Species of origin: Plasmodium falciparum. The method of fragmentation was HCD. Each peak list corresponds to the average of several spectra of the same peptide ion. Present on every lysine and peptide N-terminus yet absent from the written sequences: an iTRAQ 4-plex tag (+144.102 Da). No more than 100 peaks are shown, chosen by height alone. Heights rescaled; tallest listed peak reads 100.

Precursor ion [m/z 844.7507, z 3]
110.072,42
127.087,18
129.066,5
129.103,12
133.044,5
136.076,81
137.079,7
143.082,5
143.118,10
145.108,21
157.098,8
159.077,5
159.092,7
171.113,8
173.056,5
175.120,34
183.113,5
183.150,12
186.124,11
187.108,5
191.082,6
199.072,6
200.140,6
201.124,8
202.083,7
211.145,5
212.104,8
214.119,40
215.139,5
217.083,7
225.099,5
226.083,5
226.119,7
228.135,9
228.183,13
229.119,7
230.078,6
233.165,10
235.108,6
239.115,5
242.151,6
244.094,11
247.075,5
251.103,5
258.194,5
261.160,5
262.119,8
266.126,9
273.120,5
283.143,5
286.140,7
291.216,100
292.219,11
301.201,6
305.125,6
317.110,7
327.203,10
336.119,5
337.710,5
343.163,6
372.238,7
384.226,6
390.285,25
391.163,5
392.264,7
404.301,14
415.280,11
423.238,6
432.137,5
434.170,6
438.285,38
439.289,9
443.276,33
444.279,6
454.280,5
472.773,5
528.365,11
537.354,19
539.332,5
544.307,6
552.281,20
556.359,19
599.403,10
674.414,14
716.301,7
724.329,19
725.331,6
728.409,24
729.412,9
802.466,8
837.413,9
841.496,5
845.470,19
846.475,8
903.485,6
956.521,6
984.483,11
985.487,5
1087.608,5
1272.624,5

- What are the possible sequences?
    LNAIGDIDSNDYLFLGDYVDR, 99%

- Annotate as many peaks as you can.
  {"136.076": "immonium Y", "137.079": "immonium Y iso1", "145.108": "cleaved tag", "175.120": "y1", "242.151": "internal AIG", "258.194": "b1", "273.120": "y2-NH3", "286.140": "internal IGD", "317.110": "internal DSN", "336.119": "internal GDY", "372.238": "b2", "415.280": "a3", "432.137": "internal DSND", "443.276": "b3", "444.279": "b3 iso1", "528.365": "a4", "539.332": "b4-NH3", "552.281": "y4", "556.359": "b4", "724.329": "y6", "725.331": "y6 iso1", "728.409": "b6", "729.412": "b6 iso1", "837.413": "y7", "841.496": "b7", "956.521": "b8", "984.483": "y8", "985.487": "y8 iso1", "1272.624": "b11"}

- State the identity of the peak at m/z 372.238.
  mz=372.238; ion=b2; description=the first 2 residues (LN), charge 1+